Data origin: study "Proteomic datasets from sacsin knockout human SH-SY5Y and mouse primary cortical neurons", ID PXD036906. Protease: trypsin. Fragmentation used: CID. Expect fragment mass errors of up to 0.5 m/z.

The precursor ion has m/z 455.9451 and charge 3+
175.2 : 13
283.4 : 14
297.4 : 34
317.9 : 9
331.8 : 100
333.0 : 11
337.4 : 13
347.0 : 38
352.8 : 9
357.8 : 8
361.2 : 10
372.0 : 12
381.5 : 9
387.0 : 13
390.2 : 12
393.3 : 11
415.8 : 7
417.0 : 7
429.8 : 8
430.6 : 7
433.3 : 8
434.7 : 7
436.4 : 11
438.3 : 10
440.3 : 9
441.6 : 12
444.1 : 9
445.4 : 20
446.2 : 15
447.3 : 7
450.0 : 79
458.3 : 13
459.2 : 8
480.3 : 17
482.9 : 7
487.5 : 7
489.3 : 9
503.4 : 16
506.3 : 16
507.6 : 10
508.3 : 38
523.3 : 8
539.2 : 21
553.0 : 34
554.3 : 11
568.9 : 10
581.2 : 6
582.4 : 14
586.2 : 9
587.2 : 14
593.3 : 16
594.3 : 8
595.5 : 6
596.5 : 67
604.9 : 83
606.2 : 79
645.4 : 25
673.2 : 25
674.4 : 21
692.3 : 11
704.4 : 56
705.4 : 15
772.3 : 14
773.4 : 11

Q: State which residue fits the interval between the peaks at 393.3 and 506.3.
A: With a residue mass of 113.1, leucine or isoleucine (L/I) matches the gap of 113.0.

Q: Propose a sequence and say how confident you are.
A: [+229.1629]-YIRPVFVSR
Estimated confidence: confident

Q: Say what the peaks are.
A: 175.2 y1 | 361.2 y3 | 508.3 y4 | 704.4 y6 | 352.8 y6 2+ | 487.5 y8 2+ | 393.3 b1 | 506.3 b2 | 331.8 b3 2+ | 429.8 b5 2+ | 503.4 b6 2+ | 553.0 b7 2+ | 596.5 b8 2+ | 450.0 parent-H2O 3+ | 705.4 y6 iso1